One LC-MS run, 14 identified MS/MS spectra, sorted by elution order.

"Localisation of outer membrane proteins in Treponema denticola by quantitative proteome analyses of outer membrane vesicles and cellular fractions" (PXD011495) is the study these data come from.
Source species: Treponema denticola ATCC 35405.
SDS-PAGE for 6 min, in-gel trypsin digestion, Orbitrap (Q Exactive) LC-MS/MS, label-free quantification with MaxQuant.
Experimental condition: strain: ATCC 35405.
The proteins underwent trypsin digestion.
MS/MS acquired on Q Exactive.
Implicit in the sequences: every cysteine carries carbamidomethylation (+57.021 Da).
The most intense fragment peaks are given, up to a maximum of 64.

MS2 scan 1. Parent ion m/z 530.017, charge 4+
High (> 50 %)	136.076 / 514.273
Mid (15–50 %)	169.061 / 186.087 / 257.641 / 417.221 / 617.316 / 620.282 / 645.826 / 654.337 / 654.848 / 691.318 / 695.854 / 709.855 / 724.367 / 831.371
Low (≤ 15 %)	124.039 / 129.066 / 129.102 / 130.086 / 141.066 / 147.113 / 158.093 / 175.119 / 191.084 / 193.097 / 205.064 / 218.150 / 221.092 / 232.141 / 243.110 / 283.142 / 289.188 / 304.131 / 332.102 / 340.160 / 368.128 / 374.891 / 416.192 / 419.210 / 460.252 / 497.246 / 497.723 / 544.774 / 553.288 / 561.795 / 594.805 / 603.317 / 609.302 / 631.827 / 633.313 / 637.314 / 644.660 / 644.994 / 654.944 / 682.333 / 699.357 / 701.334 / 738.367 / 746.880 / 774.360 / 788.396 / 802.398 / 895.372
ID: GQGNRPQRPGGQGQGQPGQGR
Assignment confidence: 99%
Competing matches: none
Modified residues: none | Explained intensity: 43% | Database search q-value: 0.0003 | Protein's organism: Treponema denticola | Stretches of unproven order: G1-Q2, N4-Q7, R8-G11, G15-Q16, G18-Q19
Fragment annotation: y5 = 514.273; b13²⁺ = 645.826; b2 = 186.087; y4 = 417.221; b14²⁺ = 709.855; b2-NH3 = 169.061; b12²⁺ = 617.316; y5²⁺ = 257.641; b13-NH3²⁺ = 637.314; b7 = 738.367; b14-NH3²⁺ = 701.334; y19³⁺ M+1 = 644.994; y19³⁺ = 644.660; internal GQP = 283.142; b11²⁺ = 553.288; y2 = 232.141; y5-NH3 = 497.246; y1 = 175.119; b3 = 243.110; a2 = 158.093; b16²⁺ = 802.398; y7-NH3 = 682.333; b11-NH3²⁺ = 544.774; y7 = 699.357; internal PGGQ = 340.160

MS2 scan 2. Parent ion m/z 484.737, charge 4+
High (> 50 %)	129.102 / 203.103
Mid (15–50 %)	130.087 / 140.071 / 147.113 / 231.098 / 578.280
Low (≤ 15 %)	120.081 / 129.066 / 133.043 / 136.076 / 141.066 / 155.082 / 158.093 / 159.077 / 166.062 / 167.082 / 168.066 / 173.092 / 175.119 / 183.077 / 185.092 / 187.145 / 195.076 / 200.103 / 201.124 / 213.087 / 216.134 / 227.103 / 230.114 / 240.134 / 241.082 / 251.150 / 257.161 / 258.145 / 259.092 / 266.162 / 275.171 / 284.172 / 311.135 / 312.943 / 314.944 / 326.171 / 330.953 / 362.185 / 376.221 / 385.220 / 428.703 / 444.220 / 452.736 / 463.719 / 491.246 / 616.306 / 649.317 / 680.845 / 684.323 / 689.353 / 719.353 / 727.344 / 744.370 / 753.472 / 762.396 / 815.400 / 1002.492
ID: TEEAQTDRKDIASDTQK
Assignment confidence: 99%
Competing matches: none
Modified residues: none | Explained intensity: 48% | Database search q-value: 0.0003 | Protein's organism: Treponema denticola | Stretches of unproven order: T1-E2, E3-Q5, T6-D10
Fragment annotation: y1-H2O = 129.102; a2 = 203.103; b2 = 231.098; y1 = 147.113; y1-NH3 = 130.087; y5 = 578.280; y3 = 376.221; y2-NH3 = 258.145; y6 = 649.317; y12²⁺ = 689.353; b2-H2O = 213.087; y2-H2O = 257.161; y7 = 762.396; y2 = 275.171; y4 = 491.246; y12-NH3²⁺ = 680.845; y13-H2O²⁺ = 744.370

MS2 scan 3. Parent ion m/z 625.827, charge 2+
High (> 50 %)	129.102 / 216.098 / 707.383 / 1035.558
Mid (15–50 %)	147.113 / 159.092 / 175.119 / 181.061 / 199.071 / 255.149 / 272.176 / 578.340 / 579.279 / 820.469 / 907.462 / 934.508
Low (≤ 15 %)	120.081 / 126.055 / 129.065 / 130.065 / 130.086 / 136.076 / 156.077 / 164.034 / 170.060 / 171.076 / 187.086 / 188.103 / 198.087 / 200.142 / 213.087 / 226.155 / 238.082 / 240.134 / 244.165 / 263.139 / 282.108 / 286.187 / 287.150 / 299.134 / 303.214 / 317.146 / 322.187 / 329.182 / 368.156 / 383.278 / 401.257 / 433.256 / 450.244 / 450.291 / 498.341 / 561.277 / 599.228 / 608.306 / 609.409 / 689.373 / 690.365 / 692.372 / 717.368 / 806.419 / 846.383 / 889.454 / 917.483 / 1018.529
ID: SQTNIEQFRK
Assignment confidence: 99%
Competing matches: none
Modified residues: none | Explained intensity: 57% | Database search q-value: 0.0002 | Protein's organism: Treponema denticola | Stretches of unproven order: S1-Q2, Q7-F8
Fragment annotation: b2 = 216.098; y1-H2O = 129.102; y5 = 707.383; y8 = 1035.558; y7 = 934.508; y4 = 578.340; y6 = 820.469; b2-NH3 = 199.071; y1 = 147.113; b3 = 317.146; y8-NH3 = 1018.529; y1-NH3 = 130.086; imm(F) = 120.081; y2 = 303.214; y7-NH3 = 917.483; b2-H2O = 198.087; b3-H2O = 299.134; internal EQFR = 561.277; a2 = 188.103; y5-H2O = 689.373; y2-NH3 = 286.187; y3-NH3 = 433.256; internal TNI = 329.182

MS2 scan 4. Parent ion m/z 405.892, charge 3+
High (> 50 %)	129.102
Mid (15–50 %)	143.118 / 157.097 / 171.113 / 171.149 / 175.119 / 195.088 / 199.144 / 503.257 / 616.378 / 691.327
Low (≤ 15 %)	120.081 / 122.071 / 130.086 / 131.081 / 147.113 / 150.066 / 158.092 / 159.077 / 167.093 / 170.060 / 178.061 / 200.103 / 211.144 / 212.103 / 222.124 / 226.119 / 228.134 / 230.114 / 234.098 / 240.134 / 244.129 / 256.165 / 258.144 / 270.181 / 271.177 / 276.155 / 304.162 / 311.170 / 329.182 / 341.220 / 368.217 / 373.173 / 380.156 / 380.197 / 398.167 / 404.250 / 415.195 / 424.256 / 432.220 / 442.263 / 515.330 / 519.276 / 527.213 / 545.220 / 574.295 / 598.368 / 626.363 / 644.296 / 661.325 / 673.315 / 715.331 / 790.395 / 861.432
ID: GVVVAVGDDKEK
Assignment confidence: 99%
Competing matches: none
Modified residues: none | Explained intensity: 33% | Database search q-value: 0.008 | Protein's organism: Treponema denticola | Stretches of unproven order: G1-V2, G7-D8
Fragment annotation: a2 = 129.102; y6 = 691.327; b2 = 157.097; y8 = 861.432; y2-H2O = 258.144; y7 = 790.395; y4 = 519.276; internal VVA = 270.181; y3 = 404.250; y2 = 276.155; y1-NH3 = 130.086; y1 = 147.113; b3 = 256.165; internal AVG = 228.134; y6-H2O = 673.315; internal DKE = 373.173

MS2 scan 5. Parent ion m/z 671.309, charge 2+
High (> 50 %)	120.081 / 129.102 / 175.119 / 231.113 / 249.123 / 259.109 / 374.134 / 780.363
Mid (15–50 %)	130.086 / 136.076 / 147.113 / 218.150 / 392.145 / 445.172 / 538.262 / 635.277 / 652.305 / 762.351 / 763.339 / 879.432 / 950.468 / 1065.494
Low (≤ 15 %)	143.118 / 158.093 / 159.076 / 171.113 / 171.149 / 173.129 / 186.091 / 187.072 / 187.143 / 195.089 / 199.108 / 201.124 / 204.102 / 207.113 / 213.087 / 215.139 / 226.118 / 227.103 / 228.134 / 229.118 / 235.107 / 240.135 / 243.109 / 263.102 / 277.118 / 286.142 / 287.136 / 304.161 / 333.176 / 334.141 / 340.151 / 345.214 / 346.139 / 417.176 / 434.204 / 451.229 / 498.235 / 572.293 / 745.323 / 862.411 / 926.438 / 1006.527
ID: EFDAVQNSFER
Assignment confidence: 99%
Competing matches: none
Modified residues: none | Explained intensity: 68% | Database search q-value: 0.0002 | Protein's organism: Treponema denticola | Stretches of unproven order: E1-F2
Fragment annotation: y6 = 780.363; b3-H2O = 374.134; a2 = 249.123; imm(F) = 120.081; y1 = 175.119; b2-H2O = 259.109; y7 = 879.432; y5 = 652.305; y9 = 1065.494; y6-NH3 = 763.339; y8 = 950.468; y4 = 538.262; y6-H2O = 762.351; b3 = 392.145; b4-H2O = 445.172; y5-NH3 = 635.277; internal FD = 263.102; y2 = 304.161; b2 = 277.118; internal AV-CO = 143.118; internal DA = 187.072; internal VQ = 228.134; internal FDA = 334.141; internal DA-CO = 159.076; y1-NH3 = 158.093; y2-NH3 = 287.136; y3 = 451.229; internal DAV = 286.142; internal AV = 171.113; internal QN = 243.109; internal SF = 235.107; y3-NH3 = 434.204; internal SF-CO = 207.113; y7-NH3 = 862.411

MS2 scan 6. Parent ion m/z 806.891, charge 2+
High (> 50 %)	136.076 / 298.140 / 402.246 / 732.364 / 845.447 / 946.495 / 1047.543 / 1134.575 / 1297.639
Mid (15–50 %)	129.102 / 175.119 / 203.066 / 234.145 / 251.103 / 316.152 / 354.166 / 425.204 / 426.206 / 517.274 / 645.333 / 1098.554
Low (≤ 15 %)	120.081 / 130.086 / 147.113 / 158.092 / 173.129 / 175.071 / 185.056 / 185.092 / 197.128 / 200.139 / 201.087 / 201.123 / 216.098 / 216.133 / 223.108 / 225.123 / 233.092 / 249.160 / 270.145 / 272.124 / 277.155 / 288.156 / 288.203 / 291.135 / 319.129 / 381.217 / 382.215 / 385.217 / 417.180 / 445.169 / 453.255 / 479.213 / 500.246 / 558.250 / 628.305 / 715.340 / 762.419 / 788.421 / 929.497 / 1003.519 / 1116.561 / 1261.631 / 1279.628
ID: DSIYSTTLSQDNIR
Assignment confidence: 99%
Competing matches: none
Modified residues: none | Explained intensity: 76% | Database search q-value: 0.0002 | Protein's organism: Treponema denticola | Stretches of unproven order: D1-S2
Fragment annotation: y6 = 732.364; y10 = 1134.575; b3-H2O = 298.140; imm(Y) = 136.076; y3 = 402.246; y11 = 1297.639; y9 = 1047.543; y8 = 946.495; y7 = 845.447; y1 = 175.119; b3 = 316.152; b2 = 203.066; y5 = 645.333; y4 = 517.274; internal YS = 251.103; internal IY-CO = 249.160; y3-NH3 = 385.217; b2-H2O = 185.056; y2 = 288.203; y10-H2O = 1116.561; a3 = 288.156; internal SI-CO = 173.129; a2 = 175.071; internal YS-CO = 223.108; b4 = 479.213; y6-NH3 = 715.340; internal SI = 201.123; internal SQ = 216.098; internal IY = 277.155; y5-NH3 = 628.305; y1-NH3 = 158.092; internal YS-H2O = 233.092; y11-H2O = 1279.628; internal SQDN = 445.169; y4-NH3 = 500.246

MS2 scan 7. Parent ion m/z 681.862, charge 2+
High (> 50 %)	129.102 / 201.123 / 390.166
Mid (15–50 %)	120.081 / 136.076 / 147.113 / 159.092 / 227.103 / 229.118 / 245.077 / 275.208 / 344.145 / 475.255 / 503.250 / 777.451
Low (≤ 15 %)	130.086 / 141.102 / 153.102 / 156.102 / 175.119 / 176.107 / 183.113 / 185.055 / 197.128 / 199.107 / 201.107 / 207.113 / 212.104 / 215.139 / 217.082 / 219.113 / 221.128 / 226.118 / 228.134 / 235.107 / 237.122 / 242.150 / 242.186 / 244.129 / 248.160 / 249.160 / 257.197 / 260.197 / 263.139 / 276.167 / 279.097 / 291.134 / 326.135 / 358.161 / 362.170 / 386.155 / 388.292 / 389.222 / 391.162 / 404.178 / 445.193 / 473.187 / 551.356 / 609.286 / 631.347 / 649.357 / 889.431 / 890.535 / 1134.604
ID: DLDEIPEYIKK
Assignment confidence: 99%
Competing matches: none
Modified residues: none | Explained intensity: 72% | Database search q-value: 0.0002 | Protein's organism: Treponema denticola | Stretches of unproven order: D1-L2, P6-E7
Fragment annotation: a2 = 201.123; internal PEY = 390.166; y1-H2O = 129.102; y6 = 777.451; internal DE = 245.077; b3 = 344.145; b2 = 229.118; imm(Y) = 136.076; internal PE = 227.103; internal IPEY = 503.250; y1 = 147.113; y2 = 275.208; b4 = 473.187; y1-NH3 = 130.086; y4 = 551.356; internal DE-CO = 217.082; internal LDE = 358.161; y3 = 388.292; y9 = 1134.604; internal PE-CO = 199.107; internal IK = 242.186; y7 = 890.535; internal PEYIK = 631.347; a4 = 445.193; y2-H2O = 257.197; b3-H2O = 326.135

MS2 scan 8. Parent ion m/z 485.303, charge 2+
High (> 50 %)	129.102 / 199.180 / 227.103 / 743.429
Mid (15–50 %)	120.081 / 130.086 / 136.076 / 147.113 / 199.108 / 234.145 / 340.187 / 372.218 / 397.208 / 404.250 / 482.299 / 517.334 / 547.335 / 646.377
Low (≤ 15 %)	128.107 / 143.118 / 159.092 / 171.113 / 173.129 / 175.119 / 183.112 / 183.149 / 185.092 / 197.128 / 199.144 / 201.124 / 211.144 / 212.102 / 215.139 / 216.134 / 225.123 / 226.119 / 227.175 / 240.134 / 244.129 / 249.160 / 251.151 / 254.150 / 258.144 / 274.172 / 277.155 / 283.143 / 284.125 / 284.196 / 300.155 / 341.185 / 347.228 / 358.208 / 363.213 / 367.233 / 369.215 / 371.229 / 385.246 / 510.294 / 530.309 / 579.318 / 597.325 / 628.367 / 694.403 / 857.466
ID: IIPELGISK
Assignment confidence: 99%
Competing matches: none
Modified residues: none | Explained intensity: 72% | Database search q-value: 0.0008 | Protein's organism: Treponema denticola | Stretches of unproven order: none
Fragment annotation: a2 = 199.180; internal PE = 227.103; y7 = 743.429; y1-H2O = 129.102; y5 = 517.334; y2 = 234.145; internal PE-CO = 199.108; internal PELG = 397.208; y7²⁺ = 372.218; y4 = 404.250; y1 = 147.113; y6 = 646.377; internal IPE = 340.187; y1-NH3 = 130.086; b2 = 227.175; y2-H2O = 216.134; internal IS = 201.124; internal PELGI = 510.294; y6-H2O = 628.367; y3 = 347.228; internal GIS = 258.144; internal ELG = 300.155; internal LG-CO = 143.118; internal LG = 171.113; internal LGIS = 371.229; internal PELGIS = 597.325; internal IS-H2O = 183.112; internal IP-CO = 183.149; internal GIS-H2O = 240.134; y7-H2O²⁺ = 363.213; internal IS-CO = 173.129; internal LGI = 284.196; internal IP = 211.144

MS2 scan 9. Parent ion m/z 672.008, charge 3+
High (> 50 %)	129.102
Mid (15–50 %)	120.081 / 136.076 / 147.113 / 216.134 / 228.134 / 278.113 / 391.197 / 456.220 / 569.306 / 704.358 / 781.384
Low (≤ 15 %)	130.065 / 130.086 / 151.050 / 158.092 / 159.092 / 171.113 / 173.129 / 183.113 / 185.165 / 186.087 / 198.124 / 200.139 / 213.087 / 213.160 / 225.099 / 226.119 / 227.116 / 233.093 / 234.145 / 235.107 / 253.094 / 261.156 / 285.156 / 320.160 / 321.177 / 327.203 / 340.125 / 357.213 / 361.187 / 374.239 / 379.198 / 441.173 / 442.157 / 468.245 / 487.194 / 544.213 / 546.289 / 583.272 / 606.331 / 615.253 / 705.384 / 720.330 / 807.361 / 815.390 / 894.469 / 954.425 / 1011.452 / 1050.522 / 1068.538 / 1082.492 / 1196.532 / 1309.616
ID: SKYNLVINAGFSHDFSSK
Assignment confidence: 99%
Competing matches: none
Modified residues: none | Explained intensity: 49% | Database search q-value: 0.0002 | Protein's organism: Treponema denticola | Stretches of unproven order: S1-K2, N4-L5
Fragment annotation: y1-H2O = 129.102; imm(Y) = 136.076; imm(F) = 120.081; internal YNL = 391.197; b2 = 216.134; y1 = 147.113; y1-NH3 = 130.086; internal NLV = 327.203; y7 = 807.361; y9 = 1011.452; y5 = 583.272; y6 = 720.330; y11 = 1196.532; y4 = 468.245; b3 = 379.198; b3-H2O = 361.187; y10 = 1082.492; b2-H2O = 198.124; y2 = 234.145; b5 = 606.331; internal SHD = 340.125; y12 = 1309.616; internal FSHD = 487.194; y3 = 321.177; y8 = 954.425

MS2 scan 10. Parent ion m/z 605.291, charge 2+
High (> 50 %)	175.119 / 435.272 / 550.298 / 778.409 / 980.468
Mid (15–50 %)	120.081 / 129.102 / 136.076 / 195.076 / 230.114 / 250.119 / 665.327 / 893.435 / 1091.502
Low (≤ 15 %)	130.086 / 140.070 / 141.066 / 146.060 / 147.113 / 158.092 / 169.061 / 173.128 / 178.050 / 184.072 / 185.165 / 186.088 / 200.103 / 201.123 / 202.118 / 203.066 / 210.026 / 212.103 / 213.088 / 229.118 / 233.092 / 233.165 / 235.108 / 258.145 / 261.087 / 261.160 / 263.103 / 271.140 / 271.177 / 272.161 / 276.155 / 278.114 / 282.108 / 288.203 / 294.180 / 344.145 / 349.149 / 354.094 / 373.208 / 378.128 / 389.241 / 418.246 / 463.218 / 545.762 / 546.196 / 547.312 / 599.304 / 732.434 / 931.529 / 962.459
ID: TQSDLDDFIR
Assignment confidence: 99%
Competing matches: none
Modified residues: none | Explained intensity: 63% | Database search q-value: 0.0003 | Protein's organism: Treponema denticola | Stretches of unproven order: T1-Q2
Fragment annotation: y8 = 980.468; y3 = 435.272; y4 = 550.298; y6 = 778.409; y1 = 175.119; b2 = 230.114; y5 = 665.327; imm(F) = 120.081; y7 = 893.435; y9-NH3 = 1091.502; y2 = 288.203; b2-H2O = 212.103; internal DLD = 344.145; internal FI-CO = 233.165; y2-NH3 = 271.177; y1-NH3 = 158.092; b2-NH3 = 213.088; internal DL-CO = 201.123; a2 = 202.118; y8-H2O = 962.459; internal DDF = 378.128; y9-H2O²⁺ = 545.762; internal SD = 203.066; y3-NH3 = 418.246; internal DF = 263.103; internal DF-CO = 235.108; internal FI = 261.160; internal DL = 229.118

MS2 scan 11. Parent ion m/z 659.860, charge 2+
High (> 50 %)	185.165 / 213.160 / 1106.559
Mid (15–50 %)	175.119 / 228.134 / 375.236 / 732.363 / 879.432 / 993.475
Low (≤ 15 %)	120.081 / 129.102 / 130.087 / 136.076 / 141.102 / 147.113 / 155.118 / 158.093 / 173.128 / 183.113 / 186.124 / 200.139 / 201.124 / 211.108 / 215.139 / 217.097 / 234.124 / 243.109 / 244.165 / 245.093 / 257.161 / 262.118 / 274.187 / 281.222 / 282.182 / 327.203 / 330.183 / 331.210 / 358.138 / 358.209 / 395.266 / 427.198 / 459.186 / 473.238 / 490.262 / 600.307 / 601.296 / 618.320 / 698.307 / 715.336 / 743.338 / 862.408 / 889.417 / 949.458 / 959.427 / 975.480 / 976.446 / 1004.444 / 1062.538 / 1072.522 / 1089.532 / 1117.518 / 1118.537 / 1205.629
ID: IVLNFNQDTVR
Assignment confidence: 99%
Competing matches: none
Modified residues: none | Explained intensity: 87% | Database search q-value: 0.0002 | Protein's organism: Treponema denticola | Stretches of unproven order: none
Fragment annotation: a2 = 185.165; y9 = 1106.559; b2 = 213.160; y8 = 993.475; y7 = 879.432; y3 = 375.236; y6 = 732.363; y1 = 175.119; internal LN = 228.134; y5 = 618.320; y8-NH3 = 976.446; y9-NH3 = 1089.532; internal TV-H2O = 183.113; y4 = 490.262; imm(F) = 120.081; y6-NH3 = 715.336; internal NF = 262.118; y10 = 1205.629; y2 = 274.187; internal NF-CO = 234.124; y5-NH3 = 601.296; internal LN-CO = 200.139; y1-NH3 = 158.093; internal NQ = 243.109; internal VLN = 327.203; y7-NH3 = 862.408; internal TV = 201.124; y4-NH3 = 473.238; internal TV-CO = 173.128; y2-NH3 = 257.161; internal NQD = 358.138; y5-H2O = 600.307; internal NQDT = 459.186; y3-NH3 = 358.209

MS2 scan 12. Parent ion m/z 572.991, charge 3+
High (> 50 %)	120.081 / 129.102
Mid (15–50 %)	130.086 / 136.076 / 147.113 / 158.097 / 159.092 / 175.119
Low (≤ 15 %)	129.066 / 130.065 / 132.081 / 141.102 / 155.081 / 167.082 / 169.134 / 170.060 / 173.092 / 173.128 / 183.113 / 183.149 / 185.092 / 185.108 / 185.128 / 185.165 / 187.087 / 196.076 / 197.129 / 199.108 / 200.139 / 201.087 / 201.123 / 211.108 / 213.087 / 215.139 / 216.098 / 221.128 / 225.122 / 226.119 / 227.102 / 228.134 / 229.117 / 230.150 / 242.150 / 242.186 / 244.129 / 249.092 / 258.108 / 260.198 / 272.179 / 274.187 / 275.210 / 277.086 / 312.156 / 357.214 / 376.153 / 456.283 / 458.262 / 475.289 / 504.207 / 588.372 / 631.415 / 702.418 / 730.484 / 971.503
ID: M[Oxidation]EVQLQELVDKIKK
Assignment confidence: 90%
Competing matches: none
Modified residues: oxidation on M1 | Explained intensity: 29% | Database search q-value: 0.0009 | Protein's organism: Treponema denticola | Stretches of unproven order: M1-E2, L5-L8, D10-I12
Fragment annotation: y1-H2O = 129.102; y1 = 147.113; y1-NH3 = 130.086; y2 = 275.210; b3 = 376.153; b2-CH4SO = 213.087; b2 = 277.086; b3-CH4SO = 312.156; y5 = 631.415; y6 = 730.484; a2 = 249.092; b4 = 504.207

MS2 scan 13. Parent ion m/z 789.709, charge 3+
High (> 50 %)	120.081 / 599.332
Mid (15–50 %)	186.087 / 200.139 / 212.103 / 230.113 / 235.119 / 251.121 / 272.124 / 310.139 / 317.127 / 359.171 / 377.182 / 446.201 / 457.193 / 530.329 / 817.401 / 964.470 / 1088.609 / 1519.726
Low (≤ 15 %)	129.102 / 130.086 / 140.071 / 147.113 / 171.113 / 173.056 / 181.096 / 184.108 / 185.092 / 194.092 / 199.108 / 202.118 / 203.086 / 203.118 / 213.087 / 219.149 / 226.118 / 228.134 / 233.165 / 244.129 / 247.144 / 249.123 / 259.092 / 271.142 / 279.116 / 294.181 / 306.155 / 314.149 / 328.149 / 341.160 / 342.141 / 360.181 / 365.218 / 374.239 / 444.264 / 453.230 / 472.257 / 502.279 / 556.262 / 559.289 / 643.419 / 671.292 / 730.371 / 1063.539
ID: GDVFMANIPTEEVFSMPHAFK
Assignment confidence: 99%
Competing matches: none
Modified residues: none | Explained intensity: 45% | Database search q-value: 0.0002 | Protein's organism: Treponema denticola | Stretches of unproven order: G1-D2, F4-I8, P9-E12
Fragment annotation: imm(F) = 120.081; y5 = 599.332; b3 = 272.124; internal MAN = 317.127; internal PTEE = 457.193; y8 = 964.470; internal PTE-H2O = 310.139; y13 = 1519.726; y7 = 817.401; y3 = 365.218; y1-H2O = 129.102; y1 = 147.113; internal PHA = 306.155; internal PTE = 328.149; y9 = 1063.539; internal PTEEV = 556.262; b2 = 173.056; y4 = 502.279; a3 = 244.129; y2 = 294.181; y1-NH3 = 130.086; y6 = 730.371

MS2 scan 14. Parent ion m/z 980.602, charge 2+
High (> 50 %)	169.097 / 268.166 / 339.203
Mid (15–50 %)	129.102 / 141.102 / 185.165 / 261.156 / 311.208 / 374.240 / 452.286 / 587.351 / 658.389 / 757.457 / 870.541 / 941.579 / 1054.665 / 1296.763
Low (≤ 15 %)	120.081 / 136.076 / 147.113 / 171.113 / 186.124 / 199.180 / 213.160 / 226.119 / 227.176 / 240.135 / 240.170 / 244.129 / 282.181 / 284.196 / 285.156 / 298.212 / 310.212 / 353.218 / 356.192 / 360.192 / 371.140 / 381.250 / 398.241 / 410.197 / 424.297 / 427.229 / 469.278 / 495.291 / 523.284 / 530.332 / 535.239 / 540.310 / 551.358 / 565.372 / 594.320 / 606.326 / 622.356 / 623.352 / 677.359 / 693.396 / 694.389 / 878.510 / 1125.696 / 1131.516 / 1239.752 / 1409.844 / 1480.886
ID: LVPAVALGNALAIVAGGVLNK
Assignment confidence: 99%
Competing matches: none
Modified residues: none | Explained intensity: 57% | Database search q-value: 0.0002 | Protein's organism: Treponema denticola | Stretches of unproven order: L1-V2, G17-V18
Fragment annotation: internal VPA = 268.166; internal PAVA = 339.203; y7 = 658.389; y6 = 587.351; y14 = 1296.763; internal PAVAL = 452.286; y2 = 261.156; y8 = 757.457; y1-H2O = 129.102; y10 = 941.579; a2 = 185.165; y3 = 374.240; y9 = 870.541; y11 = 1054.665; b2 = 213.160; y1 = 147.113; b4 = 381.250; y16 = 1480.886; internal LGN = 285.156; y15 = 1409.844; b3 = 310.212; y12 = 1125.696; y5 = 530.332; internal LAI = 298.212; internal VAL = 284.196; y13 = 1239.752; b6 = 551.358; internal ALGN = 356.192; y2-NH3 = 244.129